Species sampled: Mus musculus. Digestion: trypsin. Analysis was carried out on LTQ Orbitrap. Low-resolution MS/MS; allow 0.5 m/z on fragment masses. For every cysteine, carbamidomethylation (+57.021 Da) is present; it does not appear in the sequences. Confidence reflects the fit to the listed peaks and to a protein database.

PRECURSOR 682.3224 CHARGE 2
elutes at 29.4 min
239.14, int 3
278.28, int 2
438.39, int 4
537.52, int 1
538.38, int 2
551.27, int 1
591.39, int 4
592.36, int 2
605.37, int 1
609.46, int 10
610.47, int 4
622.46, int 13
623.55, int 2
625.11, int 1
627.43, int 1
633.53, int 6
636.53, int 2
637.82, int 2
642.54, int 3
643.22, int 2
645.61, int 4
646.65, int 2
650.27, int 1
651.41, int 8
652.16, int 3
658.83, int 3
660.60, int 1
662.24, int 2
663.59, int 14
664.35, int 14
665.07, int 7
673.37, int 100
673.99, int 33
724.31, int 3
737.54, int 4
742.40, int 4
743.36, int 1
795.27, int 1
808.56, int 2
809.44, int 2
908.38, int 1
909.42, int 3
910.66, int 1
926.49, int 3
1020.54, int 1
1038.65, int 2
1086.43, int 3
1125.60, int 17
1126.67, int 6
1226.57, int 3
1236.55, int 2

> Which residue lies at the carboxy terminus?
Arginine, written R.

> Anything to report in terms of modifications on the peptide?
Yes (a heavy SILAC label on R12).

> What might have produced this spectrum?
HTSETADALCPR(+6.02) (prob. 0.99)

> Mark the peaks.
{"239.14": "b(2)", "278.28": "y(2)", "438.39": "y(3)", "609.46": "b(6)-H2O", "610.47": "b(6)-H2O M+1", "622.46": "y(5)", "623.55": "y(5) M+1", "673.37": "parent-H2O 2+", "724.31": "b(7)-H2O", "737.54": "y(6)", "742.40": "b(7)", "743.36": "b(7) M+1", "808.56": "y(7)", "809.44": "y(7) M+1", "926.49": "b(9)", "1038.65": "y(9)", "1086.43": "b(10)", "1125.60": "y(10)", "1126.67": "y(10) M+1", "1226.57": "y(11)"}

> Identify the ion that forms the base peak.
The peak at m/z 673.37 belongs to parent-H2O 2+, i.e. the whole peptide after loss of water.

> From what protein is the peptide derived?
Isoleucine--tRNA ligase, mitochondrial (Iars2, Q8BIJ6), residues 993 to 1004.